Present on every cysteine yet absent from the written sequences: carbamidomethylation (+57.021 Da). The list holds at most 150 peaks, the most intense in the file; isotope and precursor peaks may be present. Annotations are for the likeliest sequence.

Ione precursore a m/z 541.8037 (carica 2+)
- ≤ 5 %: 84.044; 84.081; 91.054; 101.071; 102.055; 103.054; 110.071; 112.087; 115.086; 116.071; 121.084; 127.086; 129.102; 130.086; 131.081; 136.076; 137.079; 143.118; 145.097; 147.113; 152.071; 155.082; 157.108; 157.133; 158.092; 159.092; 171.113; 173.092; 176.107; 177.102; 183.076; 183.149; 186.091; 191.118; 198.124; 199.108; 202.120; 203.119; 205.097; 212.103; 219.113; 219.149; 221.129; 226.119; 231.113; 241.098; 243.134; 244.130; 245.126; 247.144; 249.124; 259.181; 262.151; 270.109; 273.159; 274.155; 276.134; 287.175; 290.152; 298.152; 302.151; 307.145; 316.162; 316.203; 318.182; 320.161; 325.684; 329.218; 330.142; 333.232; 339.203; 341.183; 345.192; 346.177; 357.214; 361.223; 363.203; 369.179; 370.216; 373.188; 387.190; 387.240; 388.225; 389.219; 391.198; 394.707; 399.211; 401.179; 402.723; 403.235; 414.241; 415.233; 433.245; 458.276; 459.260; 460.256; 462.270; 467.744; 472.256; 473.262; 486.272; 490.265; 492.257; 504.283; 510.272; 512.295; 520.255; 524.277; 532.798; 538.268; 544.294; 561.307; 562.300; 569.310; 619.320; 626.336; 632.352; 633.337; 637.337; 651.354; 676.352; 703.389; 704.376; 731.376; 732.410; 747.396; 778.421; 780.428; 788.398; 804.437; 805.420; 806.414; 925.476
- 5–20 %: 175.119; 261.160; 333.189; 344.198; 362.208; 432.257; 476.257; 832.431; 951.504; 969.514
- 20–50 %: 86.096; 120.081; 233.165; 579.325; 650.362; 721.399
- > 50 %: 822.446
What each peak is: 175.119 [y1+], 262.151 [y2+], 333.189 [y3+], 432.257 [y4+], 579.325 [y5+], 650.362 [y6+], 325.684 [y6++], 721.399 [y7+], 822.446 [y8+], 969.514 [y9+], 261.160 [b2+], 362.208 [b3+], 433.245 [b4+], 504.283 [b5+], 651.354 [b6+], 157.108 [y1-H2O+], 158.092 [y1-NH3+], 245.126 [y2-NH3+], 316.162 [y3-NH3+], 562.300 [y5-NH3+], 632.352 [y6-H2O+], 703.389 [y7-H2O+], 704.376 [y7-NH3+], 804.437 [y8-H2O+], 805.420 [y8-NH3+], 402.723 [y8-H2O++], 951.504 [y9-H2O+], 476.257 [y9-H2O++], 344.198 [b3-H2O+], 415.233 [b4-H2O+], 486.272 [b5-H2O+], 633.337 [b6-H2O+], 732.410 [b7-H2O+], 233.165 [a2+], 532.798 [prec-H2O++], 143.118 [int(VA-CO)], 145.097 [int(TA-CO)], 155.082 [int(TA-H2O)], 171.113 [int(VA)], 173.092 [int(TA)], 191.118 [int(AF-CO)], 219.113 [int(AF)], 219.149 [int(FV-CO)], 221.129 [int(FT-CO)], 226.119 [int(TAA-H2O)], 231.113 [int(FT-H2O)], 244.130 [int(TAA)], 247.144 [int(FV)], 249.124 [int(FT)], 290.152 [int(AAF)], 302.151 [int(FTA-H2O)], 318.182 [int(AFV)], 320.161 [int(FTA)], 389.219 [int(AAFV)], 391.198 [int(FTAA)], 86.096 [L/I immonium], 112.087 [R-NH3 immonium], 120.081 [F immonium], 121.084 [F immonium isotope]
Top candidate: IFTAAFVASR [secure, 99%]
Modifications: none; Monoisotopic mass: 1081.5920 Da; Error: +0.8 ppm; Matched intensity: 88%; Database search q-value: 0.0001; Species: Pisum sativum; Order not fixed by the main ion series: none

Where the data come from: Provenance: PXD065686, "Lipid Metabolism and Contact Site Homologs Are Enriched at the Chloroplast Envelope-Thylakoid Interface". Sampled organism(s): Lathyrus oleraceus. Experimental condition: material: chloroplast membrane fraction; extract: sucrose gradient membrane fraction, in-gel tryptic digest. The protease here was trypsin. Acquisition instrument: Orbitrap Eclipse.